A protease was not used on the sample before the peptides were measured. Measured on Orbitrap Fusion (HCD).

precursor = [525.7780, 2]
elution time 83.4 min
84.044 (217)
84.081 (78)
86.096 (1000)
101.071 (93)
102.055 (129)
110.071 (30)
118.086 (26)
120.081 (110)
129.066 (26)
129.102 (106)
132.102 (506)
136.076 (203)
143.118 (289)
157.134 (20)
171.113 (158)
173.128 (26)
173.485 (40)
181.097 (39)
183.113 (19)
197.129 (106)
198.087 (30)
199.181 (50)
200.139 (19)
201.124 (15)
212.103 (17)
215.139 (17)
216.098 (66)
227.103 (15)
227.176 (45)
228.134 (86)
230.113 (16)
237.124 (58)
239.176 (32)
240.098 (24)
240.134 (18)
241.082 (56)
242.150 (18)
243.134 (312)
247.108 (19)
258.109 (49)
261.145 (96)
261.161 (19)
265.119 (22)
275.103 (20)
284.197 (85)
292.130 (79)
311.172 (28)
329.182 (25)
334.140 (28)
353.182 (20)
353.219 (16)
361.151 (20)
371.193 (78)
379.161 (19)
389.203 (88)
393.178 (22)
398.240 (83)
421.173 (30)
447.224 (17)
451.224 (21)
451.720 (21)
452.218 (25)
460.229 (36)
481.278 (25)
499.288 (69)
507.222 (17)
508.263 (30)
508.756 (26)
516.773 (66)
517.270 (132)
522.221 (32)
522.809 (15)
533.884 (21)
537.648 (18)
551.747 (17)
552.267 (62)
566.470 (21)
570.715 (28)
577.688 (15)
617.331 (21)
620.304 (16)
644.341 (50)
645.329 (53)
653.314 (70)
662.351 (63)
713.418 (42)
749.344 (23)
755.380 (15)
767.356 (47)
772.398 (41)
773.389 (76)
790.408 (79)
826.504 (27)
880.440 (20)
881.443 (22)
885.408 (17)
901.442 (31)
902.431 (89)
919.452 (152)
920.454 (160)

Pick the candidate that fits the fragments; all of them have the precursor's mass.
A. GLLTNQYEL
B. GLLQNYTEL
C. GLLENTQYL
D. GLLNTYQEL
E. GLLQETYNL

D, peptide GLLNTYQEL. Match counts for b and y ions: 10 for A, 8 for B, 6 for C, 14 for D and 6 for E.

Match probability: 99%
Matched peaks: 84.044 is immonium E-H2O | 86.096 is immonium L/I | 101.071 is immonium Q | 102.055 is immonium E | 132.102 is y_1 | 136.076 is immonium Y | 143.118 is a_2 | 171.113 is b_2 | 198.087 is internal-NT-H2O | 199.181 is internal-LL-CO | 200.139 is internal-LN-CO | 216.098 is internal-NT | 227.176 is internal-LL | 228.134 is internal-LN | 230.113 is internal-QE-CO | 237.124 is internal-TY-CO | 240.098 is internal-QE-H2O | 243.134 is y_2-H2O | 247.108 is internal-TY-H2O | 258.109 is internal-QE | 261.145 is y_2 | 265.119 is internal-TY | 284.197 is b_3 | 292.130 is internal-YQ | 311.172 is internal-LNT-H2O | 329.182 is internal-LNT | 361.151 is internal-NTY-H2O | 371.193 is y_3-H2O | 379.161 is internal-NTY | 389.203 is y_3 | 393.178 is internal-TYQ | 398.240 is b_4 | 421.173 is internal-YQE | 481.278 is b_5-H2O | 499.288 is b_5 | 507.222 is internal-NTYQ | 516.773 is prec-H2O^2 | 522.221 is internal-TYQE | 552.267 is y_4 | 644.341 is b_6-H2O | 645.329 is b_6-NH3 | 653.314 is y_5 | 662.351 is b_6 | 749.344 is y_6-H2O | 767.356 is y_6 | 772.398 is b_7-H2O | 773.389 is b_7-NH3 | 790.408 is b_7 | 880.440 is y_7 | 881.443 is y_7 13C | 901.442 is b_8-H2O | 902.431 is b_8-NH3 | 919.452 is b_8 | 920.454 is b_8 13C